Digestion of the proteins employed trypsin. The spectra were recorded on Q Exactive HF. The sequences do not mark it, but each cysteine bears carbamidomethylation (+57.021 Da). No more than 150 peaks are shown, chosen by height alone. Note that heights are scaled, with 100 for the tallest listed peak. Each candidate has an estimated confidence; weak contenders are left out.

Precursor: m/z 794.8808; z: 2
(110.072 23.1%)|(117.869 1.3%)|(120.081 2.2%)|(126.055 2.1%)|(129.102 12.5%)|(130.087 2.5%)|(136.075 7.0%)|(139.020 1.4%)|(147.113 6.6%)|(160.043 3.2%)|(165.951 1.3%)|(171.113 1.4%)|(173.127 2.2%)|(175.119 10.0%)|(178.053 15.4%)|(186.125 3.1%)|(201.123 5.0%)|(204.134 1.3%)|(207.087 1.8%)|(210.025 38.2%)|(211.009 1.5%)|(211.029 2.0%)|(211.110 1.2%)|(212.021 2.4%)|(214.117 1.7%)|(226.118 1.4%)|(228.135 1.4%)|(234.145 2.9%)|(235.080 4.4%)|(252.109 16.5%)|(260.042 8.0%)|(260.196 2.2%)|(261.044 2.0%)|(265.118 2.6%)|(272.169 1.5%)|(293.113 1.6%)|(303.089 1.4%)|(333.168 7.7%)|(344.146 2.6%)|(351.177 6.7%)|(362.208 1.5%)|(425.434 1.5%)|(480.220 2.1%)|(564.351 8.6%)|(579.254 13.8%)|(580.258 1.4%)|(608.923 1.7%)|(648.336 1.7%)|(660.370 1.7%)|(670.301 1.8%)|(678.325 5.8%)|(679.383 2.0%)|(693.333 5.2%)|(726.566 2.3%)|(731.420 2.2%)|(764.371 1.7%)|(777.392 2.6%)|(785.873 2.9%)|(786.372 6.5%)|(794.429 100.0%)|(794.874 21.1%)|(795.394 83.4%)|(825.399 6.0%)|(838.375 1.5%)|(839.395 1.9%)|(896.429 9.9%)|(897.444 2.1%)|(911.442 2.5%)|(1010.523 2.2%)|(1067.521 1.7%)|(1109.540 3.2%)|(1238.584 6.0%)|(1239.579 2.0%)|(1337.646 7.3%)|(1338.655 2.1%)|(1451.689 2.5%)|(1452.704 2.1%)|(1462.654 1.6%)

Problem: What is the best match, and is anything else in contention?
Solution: HNVENVAFVGCGASK, secure, 99%

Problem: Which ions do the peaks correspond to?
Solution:
* 110.072 = imm H
* 120.081 = imm F
* 129.102 = y1-H2O
* 130.087 = y1-NH3
* 147.113 = y1
* 171.113 = internal-VA
* 186.125 = internal-NV-CO
* 214.117 = internal-NV
* 234.145 = y2
* 235.080 = b2-NH3
* 252.109 = b2
* 333.168 = b3-H2O
* 351.177 = b3
* 362.208 = y4
* 480.220 = b4
* 579.254 = y6
* 580.258 = y6 M+1
* 678.325 = y7
* 693.333 = b6
* 764.371 = b7
* 785.873 = p-H2O++
* 786.372 = p-NH3++
* 825.399 = y8
* 896.429 = y9
* 911.442 = b8
* 1010.523 = b9
* 1067.521 = b10
* 1109.540 = y11
* 1238.584 = y12
* 1239.579 = y12 M+1
* 1337.646 = y13
* 1338.655 = y13 M+1
* 1451.689 = y14
* 1452.704 = y14 M+1

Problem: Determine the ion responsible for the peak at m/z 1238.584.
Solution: You are looking at y12 at m/z 1238.584, which corresponds to the last 12 residues (ENVAFVGCGASK), charge 1+.

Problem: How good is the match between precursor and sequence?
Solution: Calculated m/z: 794.8805; error: +0.4 ppm.

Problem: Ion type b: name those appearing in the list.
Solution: b2, b3, b4, b6, b7, b8, b9 and b10.

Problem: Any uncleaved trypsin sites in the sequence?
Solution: No site was missed.